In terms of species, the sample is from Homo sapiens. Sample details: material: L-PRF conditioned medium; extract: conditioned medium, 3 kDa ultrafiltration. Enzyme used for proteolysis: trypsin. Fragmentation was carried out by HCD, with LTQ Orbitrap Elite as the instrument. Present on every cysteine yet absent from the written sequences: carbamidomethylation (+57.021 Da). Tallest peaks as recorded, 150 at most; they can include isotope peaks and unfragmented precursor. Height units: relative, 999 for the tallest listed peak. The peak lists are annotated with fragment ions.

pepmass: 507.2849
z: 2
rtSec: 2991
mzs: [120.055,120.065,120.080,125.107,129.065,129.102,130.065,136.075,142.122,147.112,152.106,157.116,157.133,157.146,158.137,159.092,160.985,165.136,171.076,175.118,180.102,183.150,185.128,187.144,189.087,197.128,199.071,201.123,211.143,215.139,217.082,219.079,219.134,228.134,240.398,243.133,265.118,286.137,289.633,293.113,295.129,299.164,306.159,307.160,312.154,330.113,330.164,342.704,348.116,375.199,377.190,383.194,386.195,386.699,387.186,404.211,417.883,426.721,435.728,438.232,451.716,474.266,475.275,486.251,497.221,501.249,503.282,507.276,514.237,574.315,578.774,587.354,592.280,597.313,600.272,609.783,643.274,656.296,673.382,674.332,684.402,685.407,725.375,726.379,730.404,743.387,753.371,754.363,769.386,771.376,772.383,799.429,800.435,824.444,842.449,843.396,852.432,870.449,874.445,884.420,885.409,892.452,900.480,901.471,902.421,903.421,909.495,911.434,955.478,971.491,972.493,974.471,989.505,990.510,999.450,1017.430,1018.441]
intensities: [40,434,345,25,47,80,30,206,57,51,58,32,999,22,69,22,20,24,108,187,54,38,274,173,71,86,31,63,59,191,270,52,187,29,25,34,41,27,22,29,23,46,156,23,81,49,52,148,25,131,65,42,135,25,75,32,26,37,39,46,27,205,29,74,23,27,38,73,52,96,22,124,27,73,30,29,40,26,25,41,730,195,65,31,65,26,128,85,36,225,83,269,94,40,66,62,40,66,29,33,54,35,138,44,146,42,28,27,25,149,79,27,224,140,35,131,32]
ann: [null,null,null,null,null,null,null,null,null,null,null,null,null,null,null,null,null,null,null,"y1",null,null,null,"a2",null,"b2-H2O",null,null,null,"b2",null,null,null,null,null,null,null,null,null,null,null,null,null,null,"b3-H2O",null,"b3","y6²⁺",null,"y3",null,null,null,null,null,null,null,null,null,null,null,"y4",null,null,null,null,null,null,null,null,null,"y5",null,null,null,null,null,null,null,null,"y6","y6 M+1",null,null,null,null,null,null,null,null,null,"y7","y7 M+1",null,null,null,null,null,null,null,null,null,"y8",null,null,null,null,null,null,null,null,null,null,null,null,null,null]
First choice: LTDPLVAER
Certainty: very high, 99%
Competing matches: -
PTMs: none
Precursor error: -0.1 ppm
Bond coverage: 7 of 8
Source protein: Platelet glycoprotein Ib beta chain (GP1BB, P13224)
Taxon: Homo sapiens
Observed mass: 1012.555 Da
Stretches of unproven order: A7-E8